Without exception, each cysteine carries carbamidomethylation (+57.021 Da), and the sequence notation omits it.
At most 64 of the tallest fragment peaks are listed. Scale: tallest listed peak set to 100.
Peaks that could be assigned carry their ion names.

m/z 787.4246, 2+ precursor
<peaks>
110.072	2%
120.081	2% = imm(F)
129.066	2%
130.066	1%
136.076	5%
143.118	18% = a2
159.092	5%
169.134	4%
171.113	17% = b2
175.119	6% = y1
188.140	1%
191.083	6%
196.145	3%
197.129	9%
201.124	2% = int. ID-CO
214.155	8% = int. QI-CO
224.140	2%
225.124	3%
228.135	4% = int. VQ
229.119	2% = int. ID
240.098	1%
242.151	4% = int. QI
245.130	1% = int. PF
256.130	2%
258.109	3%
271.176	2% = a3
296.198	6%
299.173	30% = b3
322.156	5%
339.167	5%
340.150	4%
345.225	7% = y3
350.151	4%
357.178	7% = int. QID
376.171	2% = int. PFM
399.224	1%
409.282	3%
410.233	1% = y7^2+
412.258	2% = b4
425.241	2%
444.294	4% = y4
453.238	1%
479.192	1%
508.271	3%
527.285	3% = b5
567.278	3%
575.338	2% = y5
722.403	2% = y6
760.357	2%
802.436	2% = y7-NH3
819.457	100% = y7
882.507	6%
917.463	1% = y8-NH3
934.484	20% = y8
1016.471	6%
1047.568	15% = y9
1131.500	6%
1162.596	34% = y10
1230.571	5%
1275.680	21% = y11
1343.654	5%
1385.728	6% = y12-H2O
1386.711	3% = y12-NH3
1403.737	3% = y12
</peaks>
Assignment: AVQIDIDPFMVGLR
Probability: 0.99
Competing matches: none
PTMs: none | Formula: C71H116N18O20S | Explained intensity: 74% | Taxon: Streptomyces rimosus | Order taken from the database: A1-V2, G12-L13

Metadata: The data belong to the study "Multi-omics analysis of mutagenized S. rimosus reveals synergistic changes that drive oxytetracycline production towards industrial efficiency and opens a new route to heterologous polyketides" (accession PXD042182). The biological source of the sample is Streptomyces rimosus subsp. rimosus. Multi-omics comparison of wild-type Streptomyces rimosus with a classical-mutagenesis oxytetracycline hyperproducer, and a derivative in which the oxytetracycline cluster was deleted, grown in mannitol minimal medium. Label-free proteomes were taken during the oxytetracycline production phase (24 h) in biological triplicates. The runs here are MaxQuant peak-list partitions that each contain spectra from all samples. Sample conditions: material: cells. Enzyme used for proteolysis: trypsin. The instrument in this experiment was Q Exactive HF. Fragment m/z values are singly charged equivalents where a charge could be assigned, and as recorded otherwise.